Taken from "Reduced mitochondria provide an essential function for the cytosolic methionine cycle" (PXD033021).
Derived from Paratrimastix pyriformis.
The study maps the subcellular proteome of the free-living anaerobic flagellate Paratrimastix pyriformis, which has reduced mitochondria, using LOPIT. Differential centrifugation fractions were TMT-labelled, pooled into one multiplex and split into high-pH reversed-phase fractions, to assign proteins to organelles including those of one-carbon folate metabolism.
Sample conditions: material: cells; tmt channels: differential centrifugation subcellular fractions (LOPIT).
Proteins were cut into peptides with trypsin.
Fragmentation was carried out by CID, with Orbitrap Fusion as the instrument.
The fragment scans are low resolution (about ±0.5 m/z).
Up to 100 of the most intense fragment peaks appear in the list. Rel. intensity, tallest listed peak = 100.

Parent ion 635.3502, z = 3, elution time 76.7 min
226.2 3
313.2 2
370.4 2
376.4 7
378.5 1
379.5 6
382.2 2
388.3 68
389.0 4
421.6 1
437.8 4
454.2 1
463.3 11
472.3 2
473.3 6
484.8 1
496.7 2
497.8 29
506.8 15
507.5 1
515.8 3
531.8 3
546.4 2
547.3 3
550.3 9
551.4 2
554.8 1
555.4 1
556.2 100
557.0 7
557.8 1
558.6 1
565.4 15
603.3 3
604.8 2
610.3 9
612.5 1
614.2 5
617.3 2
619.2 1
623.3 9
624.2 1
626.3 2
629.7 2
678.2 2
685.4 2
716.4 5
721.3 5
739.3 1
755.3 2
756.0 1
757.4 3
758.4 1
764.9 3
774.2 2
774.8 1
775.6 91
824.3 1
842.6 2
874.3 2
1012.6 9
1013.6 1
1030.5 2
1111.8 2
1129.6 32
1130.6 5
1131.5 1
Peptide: (tmt)-DLPAESTSVPQSSK(tmt) - secure
Molecular formula: C76[13C]8H140N18[15N]2O29 | Calculated monoisotopic mass: 1903.0304 Da | Intensity explained: 74%
Ions assigned: y1 376.4, y5(2+) 388.3, y6(2+) 437.8, y2 463.3, b8-H2O(2+) 506.8, b8(2+) 515.8, y8(2+) 531.8, y3 550.3, y3+i 551.4, b9-H2O(2+) 556.2, b9(2+) 565.4, b10(2+) 614.2, precursor-H2O(3+) 629.7, y5-H2O 757.4, y5-H2O+i 758.4, b13(2+) 764.9, y5 775.6, b8-H2O 1012.6, b8-H2O+i 1013.6, b8 1030.5, b9 1129.6, b9+i 1130.6